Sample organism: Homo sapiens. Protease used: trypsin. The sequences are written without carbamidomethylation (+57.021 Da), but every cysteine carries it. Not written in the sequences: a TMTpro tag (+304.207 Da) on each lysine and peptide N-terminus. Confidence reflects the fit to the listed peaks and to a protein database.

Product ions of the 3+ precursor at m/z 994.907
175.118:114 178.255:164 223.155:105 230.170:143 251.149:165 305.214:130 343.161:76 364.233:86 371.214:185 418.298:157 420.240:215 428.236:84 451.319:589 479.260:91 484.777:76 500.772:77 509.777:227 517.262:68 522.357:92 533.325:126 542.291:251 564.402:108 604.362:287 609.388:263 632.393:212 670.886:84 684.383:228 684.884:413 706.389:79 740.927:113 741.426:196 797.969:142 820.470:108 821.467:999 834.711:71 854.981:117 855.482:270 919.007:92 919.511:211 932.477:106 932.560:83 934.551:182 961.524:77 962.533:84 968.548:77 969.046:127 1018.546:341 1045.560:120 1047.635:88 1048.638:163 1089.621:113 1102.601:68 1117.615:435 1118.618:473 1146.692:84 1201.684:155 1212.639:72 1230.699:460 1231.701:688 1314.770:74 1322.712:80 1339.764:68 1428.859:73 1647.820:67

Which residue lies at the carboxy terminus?
Lysine (K)

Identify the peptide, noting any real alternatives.
DIVTNNGVIHLIDQVLIPDSAK, confident, 99%

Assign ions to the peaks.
{"451.319": "y1", "522.357": "y2", "609.388": "y3", "821.467": "y5", "934.551": "y6", "1047.635": "y7", "420.240": "b1", "533.325": "b2", "632.393": "b3", "961.524": "b6", "1018.546": "b7", "1117.615": "b8", "1230.699": "b9", "684.383": "b10²⁺", "740.927": "b11²⁺", "854.981": "b13²⁺", "919.007": "b14²⁺", "968.548": "b15²⁺", "1089.621": "a8", "223.155": "int. IH-CO", "251.149": "int. IH", "343.161": "int. DQV", "364.233": "int. IHL", "479.260": "int. HLID", "305.214": "tag ion", "741.426": "b11²⁺ 13C", "962.533": "b6 13C", "969.046": "b15²⁺ 13C", "1118.618": "b8 13C", "1231.701": "b9 13C"}

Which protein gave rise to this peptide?
Periostin (POSTN, Q15063), residues 350 to 371.